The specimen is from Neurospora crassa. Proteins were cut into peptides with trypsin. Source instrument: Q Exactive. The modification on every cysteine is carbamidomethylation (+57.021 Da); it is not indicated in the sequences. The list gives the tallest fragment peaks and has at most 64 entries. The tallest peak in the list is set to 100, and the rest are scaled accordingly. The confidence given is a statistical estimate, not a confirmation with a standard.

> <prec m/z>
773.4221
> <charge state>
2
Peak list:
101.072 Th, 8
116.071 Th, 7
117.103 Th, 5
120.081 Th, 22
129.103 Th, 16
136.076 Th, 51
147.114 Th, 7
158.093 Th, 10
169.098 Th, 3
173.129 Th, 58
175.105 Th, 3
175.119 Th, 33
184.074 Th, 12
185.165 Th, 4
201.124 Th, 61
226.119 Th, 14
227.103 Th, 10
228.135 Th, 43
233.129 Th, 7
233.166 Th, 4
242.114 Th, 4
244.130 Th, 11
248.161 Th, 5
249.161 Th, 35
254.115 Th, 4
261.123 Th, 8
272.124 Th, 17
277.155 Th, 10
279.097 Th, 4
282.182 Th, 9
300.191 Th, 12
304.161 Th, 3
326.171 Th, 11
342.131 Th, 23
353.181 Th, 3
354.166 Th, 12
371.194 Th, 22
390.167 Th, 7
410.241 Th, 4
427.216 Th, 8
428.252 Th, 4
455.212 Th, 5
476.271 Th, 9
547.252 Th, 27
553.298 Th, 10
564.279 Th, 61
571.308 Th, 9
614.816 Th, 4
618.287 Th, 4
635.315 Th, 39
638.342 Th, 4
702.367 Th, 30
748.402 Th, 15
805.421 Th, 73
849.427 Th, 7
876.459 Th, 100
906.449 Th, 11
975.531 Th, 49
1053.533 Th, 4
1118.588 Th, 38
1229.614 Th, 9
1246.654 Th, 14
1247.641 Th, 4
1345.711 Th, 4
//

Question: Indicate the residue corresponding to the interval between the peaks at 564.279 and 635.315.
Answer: With a residue mass of 71.037, alanine (A) matches the gap of 71.036.

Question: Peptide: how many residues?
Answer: Residue count: 14.

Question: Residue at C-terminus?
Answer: The residue is arginine (R).

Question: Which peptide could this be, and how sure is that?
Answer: SIVQE(+14.02)VAGLAPYER
Est. probability: 90%

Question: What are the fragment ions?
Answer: 101.07 [immonium Q], 136.08 [immonium Y], 158.09 [y(1)-NH3+], 169.10 [internal AP], 173.13 [a(2)+], 175.12 [y(1)+], 201.12 [b(2)+], 228.14 [internal VQ], 233.13 [internal PY-CO], 244.13 [internal QE(+14.02)-CO], 254.12 [internal QE(+14.02)-H2O], 261.12 [internal PY], 272.12 [internal QE(+14.02)], 282.18 [b(3)-H2O+], 300.19 [b(3)+], 304.16 [y(2)+], 353.18 [internal VQE(+14.02)-H2O], 371.19 [internal VQE(+14.02)], 390.17 [internal PYE], 410.24 [b(4)-H2O+], 428.25 [b(4)+], 547.25 [y(4)-NH3+], 553.30 [b(5)-H2O+], 564.28 [y(4)+], 571.31 [b(5)+], 614.82 [y(11)-H2O++], 618.29 [y(5)-NH3+], 635.32 [y(5)+], 748.40 [y(6)+], 805.42 [y(7)+], 876.46 [y(8)+], 975.53 [y(9)+], 1118.59 [y(10)+], 1229.61 [y(11)-NH3+], 1246.65 [y(11)+], 1345.71 [y(12)+]

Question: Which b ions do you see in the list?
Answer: b2, b3, b4 and b5.